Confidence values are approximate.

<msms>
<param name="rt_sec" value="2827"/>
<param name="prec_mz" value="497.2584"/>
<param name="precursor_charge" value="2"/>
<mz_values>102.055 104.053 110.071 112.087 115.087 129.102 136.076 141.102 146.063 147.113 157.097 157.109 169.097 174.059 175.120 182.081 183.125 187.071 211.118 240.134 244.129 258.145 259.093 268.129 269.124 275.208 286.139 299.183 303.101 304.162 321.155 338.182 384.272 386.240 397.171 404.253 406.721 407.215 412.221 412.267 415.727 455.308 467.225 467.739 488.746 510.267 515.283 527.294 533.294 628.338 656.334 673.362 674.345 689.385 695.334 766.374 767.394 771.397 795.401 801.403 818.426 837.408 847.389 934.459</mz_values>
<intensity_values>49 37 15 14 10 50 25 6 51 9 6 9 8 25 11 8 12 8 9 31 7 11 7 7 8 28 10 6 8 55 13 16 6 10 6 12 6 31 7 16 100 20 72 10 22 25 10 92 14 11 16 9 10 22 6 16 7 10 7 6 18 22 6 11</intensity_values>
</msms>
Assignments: 527.294 = b5, 467.225 = y3, 102.055 = imm(E), 510.267 = b5-NH3, 136.076 = imm(Y), 837.408 = y7, 488.746 = precursor-NH3++, 412.267 = b4, 766.374 = y6, 656.334 = b6, 338.182 = y2, 112.087 = imm(R-NH3), 321.155 = y2-NH3, 628.338 = a6, 211.118 = b2-NH3, 182.081 = y1, 299.183 = b3, 406.721 = b7++, 695.334 = y5, 384.272 = a4
Ranked matches:
- RAALDERY [0.99]
Mods: none
Formula: C42H68N14O14
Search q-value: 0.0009
Protein match: Scaffold attachment factor B1 (SAFB, Q15424)
Location: 729-736
Species: Homo sapiens
Neutral mass: 992.502 Da
Residues the ladder does not order: none

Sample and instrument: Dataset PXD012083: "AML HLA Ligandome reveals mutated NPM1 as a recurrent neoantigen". Sample from Homo sapiens. Conditions of this sample: material: peripheral blood mononuclear cells; clinical group: acute myeloid leukemia; extract: HLA-bound peptides (immunoprecipitation). No protease was used to prepare these peptides. Fragmentation method: HCD.